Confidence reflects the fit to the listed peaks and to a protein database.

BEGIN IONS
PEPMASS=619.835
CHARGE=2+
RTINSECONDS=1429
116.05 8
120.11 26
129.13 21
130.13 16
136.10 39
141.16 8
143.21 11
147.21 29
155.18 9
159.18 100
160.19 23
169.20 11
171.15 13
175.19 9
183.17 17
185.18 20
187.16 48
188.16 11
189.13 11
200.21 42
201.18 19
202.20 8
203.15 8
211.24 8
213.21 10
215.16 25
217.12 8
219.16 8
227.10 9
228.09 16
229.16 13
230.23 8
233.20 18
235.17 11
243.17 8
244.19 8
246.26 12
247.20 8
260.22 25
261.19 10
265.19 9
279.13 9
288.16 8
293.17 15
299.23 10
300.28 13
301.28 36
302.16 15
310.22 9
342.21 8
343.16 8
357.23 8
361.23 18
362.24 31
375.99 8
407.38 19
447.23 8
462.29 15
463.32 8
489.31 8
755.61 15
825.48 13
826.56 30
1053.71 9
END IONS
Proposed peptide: SVNIAYETTLK (firm)
Modifications: none
Molecular formula: C55H91N13O19
Calculated monoisotopic mass: 1237.6554 Da
Bond coverage: 7 of 10
Observed mass: 1237.655 Da
Peptide ends: one end was not made by the enzyme
Peak assignments:
  129.13 y1-H2O
  136.10 imm Y
  147.21 y1
  159.18 a2
  169.20 b2-H2O
  187.16 b2
  243.17 y2-NH3
  260.22 y2
  301.28 b3
  361.23 y3
  462.29 y4
  825.48 y7

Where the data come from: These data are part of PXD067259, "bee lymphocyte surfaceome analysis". Biological source: Apis mellifera. Sample details: material: hemocytes; extract: cell-surface tryptic shaving peptides. Enzymatic digestion was performed using trypsin. The measurements used Orbitrap Exploris 240 as the mass spectrometer and HCD for fragmentation. Fragment tolerance: 0.5 m/z.